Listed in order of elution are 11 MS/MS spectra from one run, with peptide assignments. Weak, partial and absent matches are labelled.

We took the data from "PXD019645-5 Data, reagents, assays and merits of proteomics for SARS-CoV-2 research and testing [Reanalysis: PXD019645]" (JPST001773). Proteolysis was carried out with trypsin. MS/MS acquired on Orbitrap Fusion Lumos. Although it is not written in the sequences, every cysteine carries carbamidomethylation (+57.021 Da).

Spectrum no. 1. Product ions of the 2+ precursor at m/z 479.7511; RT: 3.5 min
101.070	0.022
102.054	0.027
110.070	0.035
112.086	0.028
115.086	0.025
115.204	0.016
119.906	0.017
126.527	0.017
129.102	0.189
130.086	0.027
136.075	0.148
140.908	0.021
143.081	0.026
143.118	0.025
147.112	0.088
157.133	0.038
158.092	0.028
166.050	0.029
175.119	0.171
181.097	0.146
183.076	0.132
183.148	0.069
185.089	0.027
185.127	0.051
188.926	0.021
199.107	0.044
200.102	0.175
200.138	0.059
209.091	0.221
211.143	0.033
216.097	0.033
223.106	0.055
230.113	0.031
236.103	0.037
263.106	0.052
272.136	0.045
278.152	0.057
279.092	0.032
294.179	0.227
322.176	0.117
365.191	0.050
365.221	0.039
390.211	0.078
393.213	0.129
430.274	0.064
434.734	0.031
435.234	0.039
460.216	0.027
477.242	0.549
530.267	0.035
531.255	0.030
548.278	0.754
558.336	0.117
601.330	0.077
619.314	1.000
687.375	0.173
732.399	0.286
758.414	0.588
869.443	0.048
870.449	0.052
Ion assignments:
175.12  y1 +R
390.21  y3 +TN
477.24  y4 +S
548.28  y5 +A
619.31  y6 +A
732.40  y7 +I
158.09  y1-17
272.14  y2-17
460.22  y4-17
530.27  y5-18
531.26  y5-17
209.09  b2-18
322.18  b3-18
393.21  b4-18
102.05  a1
199.11  a2
115.09  int(AA-28)
143.08  int(AA)
157.13  int(IA-28)
183.15  int(PI-28)
185.13  int(IA)
211.14  int(PI)
216.10  int(TN)
230.11  int(AAS)
112.09  immonium R-17
Peptide call: EPIAASTNR
Match probability: 0.98
Mods: none | Monoisotopic mass: 957.4880 Da | Explained intensity: 57% | Bonds covered: 6 of 8 | Measured neutral mass: 957.488 Da | Order not shown by the fragments: E1-P2, T7-N8

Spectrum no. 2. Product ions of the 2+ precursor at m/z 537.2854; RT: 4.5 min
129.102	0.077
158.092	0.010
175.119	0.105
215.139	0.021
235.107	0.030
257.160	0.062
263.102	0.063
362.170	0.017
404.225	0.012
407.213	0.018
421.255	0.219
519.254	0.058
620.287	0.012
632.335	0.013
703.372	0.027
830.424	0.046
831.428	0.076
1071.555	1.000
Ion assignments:
175.12  y1 +R
632.34  y5
703.37  y6 +A
831.43  y7 +Q
158.09  y1-17
407.21  y7-18^2
215.14  a2
Peptide call: LEQAENTIR
Match probability: 0.90
Mods: none | Monoisotopic mass: 1072.5513 Da | Explained intensity: 15% | Bonds covered: 4 of 8 | Measured neutral mass: 1072.556 Da | Order not shown by the fragments: L1-E2, E5-I8

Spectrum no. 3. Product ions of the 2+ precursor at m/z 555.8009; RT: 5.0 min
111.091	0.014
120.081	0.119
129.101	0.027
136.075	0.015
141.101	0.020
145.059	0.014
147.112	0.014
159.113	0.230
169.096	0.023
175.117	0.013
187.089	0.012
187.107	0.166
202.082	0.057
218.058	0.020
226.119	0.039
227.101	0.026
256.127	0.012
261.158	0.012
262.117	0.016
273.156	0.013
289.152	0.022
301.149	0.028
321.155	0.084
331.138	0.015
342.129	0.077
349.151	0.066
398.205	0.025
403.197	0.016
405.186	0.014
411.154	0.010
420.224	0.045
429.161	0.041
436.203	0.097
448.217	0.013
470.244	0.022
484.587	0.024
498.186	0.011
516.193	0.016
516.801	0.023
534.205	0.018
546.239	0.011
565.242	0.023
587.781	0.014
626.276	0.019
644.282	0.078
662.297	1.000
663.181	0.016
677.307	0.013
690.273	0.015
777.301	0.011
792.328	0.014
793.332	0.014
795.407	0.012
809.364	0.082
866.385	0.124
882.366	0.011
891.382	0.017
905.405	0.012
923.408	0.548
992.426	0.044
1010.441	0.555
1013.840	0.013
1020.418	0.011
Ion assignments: no ion series assigned
Peptide call: unidentified
Measured neutral mass: 1109.587 Da

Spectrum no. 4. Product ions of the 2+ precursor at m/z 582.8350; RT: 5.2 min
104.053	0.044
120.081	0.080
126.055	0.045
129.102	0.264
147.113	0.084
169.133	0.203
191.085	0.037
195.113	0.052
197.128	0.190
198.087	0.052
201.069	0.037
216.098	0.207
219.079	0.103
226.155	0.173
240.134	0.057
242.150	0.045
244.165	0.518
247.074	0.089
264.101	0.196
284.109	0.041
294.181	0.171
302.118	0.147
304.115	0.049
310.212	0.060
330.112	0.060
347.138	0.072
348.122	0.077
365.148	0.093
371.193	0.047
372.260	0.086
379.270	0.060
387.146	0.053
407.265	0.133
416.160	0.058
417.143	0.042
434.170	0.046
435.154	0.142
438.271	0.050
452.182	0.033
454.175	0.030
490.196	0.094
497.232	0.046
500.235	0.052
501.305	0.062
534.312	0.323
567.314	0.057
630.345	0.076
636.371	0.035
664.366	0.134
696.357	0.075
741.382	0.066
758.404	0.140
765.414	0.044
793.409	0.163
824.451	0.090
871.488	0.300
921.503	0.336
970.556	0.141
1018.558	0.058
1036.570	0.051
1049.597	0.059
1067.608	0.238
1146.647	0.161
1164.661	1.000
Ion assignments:
147.11  y1 +K
501.31  y5
758.40  y8 +DAA
871.49  y9 +I
197.13  b2 +VP
294.18  b3 +P
407.27  b4 +I
664.37  b7 +DAA
1018.56  b11
129.10  y1-18
741.38  y8-17
371.19  y8-17^2
169.13  a2
379.27  a4
636.37  a7
1164.66  precursor
Peptide call: VPPIDAAASPVK
Match probability: 0.35
Close rivals: VPPIDAAASVPK (0.10); PPSPISTIQPK (0.05); PVPIDAAASPVK (0.05)
Measured neutral mass: 1163.655 Da

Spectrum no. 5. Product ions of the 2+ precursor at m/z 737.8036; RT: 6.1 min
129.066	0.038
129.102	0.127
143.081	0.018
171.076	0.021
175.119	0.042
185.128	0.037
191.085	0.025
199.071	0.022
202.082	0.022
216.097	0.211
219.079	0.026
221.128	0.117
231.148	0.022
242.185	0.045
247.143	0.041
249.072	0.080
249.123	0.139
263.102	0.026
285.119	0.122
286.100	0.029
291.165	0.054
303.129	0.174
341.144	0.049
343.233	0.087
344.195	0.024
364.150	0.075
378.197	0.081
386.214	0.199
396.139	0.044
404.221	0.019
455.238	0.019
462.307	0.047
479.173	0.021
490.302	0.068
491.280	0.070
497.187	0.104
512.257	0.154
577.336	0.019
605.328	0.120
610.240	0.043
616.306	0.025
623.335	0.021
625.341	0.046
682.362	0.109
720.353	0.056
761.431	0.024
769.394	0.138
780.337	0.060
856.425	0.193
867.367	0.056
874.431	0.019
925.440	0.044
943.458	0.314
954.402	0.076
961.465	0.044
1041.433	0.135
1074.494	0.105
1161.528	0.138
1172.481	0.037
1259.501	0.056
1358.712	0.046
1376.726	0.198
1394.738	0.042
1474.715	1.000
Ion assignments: no ion series assigned
Peptide call: no reliable match
Measured neutral mass: 1473.593 Da

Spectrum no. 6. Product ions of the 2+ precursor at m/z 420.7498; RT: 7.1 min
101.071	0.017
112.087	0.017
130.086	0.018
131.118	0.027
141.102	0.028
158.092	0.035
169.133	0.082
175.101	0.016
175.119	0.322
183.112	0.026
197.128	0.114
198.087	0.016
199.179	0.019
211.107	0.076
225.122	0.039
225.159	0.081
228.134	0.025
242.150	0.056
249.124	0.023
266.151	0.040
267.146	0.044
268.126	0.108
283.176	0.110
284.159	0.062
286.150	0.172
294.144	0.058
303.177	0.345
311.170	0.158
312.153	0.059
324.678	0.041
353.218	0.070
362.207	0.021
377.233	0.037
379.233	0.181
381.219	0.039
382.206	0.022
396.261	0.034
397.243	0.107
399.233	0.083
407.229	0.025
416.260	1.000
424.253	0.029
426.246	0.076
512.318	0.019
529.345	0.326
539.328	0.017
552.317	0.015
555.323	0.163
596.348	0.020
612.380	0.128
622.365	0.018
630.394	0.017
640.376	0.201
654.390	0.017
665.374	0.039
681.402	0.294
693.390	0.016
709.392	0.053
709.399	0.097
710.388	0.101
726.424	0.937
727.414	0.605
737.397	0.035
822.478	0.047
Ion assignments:
175.12  y1 +R
303.18  y2 +Q
416.26  y3 +L
529.35  y4 +L
630.39  y5 +T
211.11  b2 +(ac)-AP
312.15  b3 +T
158.09  y1-17
286.15  y2-17
399.23  y3-17
512.32  y4-17
612.38  y5-18
294.14  b3-18
407.23  b4-18
183.11  a2
284.16  a3
101.07  immonium Q
112.09  immonium R-17
Peptide call: (ac)-APTLLQR
Match probability: 0.90
Mods: acetylation on the N-terminus | Monoisotopic mass: 839.4865 Da | Explained intensity: 39% | Bonds covered: 5 of 6 | Measured neutral mass: 839.485 Da | Order not shown by the fragments: A1-P2

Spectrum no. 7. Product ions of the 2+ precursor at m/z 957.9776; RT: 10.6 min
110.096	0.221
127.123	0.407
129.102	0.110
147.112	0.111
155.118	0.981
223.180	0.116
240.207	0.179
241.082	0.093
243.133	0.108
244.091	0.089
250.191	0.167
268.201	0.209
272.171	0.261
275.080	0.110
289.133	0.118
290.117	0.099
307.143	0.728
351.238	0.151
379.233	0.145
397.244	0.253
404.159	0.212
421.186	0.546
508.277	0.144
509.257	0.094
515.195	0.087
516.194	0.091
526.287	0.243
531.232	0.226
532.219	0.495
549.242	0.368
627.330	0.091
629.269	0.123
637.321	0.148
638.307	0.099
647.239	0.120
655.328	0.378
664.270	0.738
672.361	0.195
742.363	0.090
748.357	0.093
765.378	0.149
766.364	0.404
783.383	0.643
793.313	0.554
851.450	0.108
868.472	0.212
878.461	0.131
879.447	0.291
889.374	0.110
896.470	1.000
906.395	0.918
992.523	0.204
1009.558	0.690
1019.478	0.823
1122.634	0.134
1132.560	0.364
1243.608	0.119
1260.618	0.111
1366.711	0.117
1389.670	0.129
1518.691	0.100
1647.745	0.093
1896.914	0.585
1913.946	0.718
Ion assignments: no ion series assigned
Peptide call: unassigned
Measured neutral mass: 1913.941 Da

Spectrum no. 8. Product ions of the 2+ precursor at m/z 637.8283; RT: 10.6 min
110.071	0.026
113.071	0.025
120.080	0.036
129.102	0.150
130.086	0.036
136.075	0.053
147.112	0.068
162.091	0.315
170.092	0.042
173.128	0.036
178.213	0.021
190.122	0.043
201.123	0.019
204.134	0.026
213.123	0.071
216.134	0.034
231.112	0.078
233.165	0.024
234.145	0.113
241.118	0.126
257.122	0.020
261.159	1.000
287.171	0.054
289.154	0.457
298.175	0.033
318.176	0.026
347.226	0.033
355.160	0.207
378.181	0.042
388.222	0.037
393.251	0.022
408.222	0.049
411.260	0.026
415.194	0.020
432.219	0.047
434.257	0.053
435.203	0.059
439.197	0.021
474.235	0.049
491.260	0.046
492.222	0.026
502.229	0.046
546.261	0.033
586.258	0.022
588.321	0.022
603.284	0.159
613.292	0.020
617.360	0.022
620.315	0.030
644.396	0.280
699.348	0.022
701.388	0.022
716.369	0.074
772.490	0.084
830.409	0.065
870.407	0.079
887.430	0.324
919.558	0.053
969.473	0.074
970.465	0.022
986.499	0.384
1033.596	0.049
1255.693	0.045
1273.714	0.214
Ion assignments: no ion series assigned
Peptide call: no confident match
Measured neutral mass: 1273.642 Da

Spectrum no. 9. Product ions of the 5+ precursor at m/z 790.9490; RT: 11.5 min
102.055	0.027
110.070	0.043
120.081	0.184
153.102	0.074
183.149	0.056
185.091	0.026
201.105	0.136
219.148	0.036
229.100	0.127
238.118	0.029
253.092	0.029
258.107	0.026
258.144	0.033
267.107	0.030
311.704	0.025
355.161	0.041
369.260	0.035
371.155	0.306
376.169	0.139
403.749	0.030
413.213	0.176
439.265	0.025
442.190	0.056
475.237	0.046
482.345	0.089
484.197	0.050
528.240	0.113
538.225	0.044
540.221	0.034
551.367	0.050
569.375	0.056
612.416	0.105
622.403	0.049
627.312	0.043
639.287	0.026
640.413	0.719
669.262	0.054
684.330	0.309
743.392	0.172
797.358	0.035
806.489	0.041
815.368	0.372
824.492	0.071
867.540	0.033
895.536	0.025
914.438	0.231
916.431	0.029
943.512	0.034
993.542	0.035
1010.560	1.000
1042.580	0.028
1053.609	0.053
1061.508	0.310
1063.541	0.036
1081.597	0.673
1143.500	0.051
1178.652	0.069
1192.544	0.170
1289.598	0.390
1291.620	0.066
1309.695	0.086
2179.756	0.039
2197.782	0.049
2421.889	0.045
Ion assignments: no ion series assigned
Peptide call: none found
Measured neutral mass: 3949.709 Da

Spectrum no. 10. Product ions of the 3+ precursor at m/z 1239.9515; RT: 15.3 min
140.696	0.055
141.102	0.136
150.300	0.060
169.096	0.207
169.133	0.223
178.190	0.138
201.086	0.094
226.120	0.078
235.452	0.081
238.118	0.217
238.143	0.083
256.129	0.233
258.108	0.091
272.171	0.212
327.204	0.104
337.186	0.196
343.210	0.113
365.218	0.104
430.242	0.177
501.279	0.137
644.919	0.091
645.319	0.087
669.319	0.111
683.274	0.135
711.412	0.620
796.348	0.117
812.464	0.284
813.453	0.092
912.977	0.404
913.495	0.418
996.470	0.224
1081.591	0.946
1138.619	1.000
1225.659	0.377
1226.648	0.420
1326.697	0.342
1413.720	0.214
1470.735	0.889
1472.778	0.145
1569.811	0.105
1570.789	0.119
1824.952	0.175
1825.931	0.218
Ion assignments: no ion series assigned
Peptide call: no peptide assigned
Measured neutral mass: 3716.833 Da

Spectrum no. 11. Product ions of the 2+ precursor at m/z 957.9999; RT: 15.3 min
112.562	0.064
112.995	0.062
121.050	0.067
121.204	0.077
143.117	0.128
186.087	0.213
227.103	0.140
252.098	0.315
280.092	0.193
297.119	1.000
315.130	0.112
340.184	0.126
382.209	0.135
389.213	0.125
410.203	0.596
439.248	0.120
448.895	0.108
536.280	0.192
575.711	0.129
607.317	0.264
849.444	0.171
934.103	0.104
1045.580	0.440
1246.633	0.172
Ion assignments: no ion series assigned
Peptide call: none found
Measured neutral mass: 1913.985 Da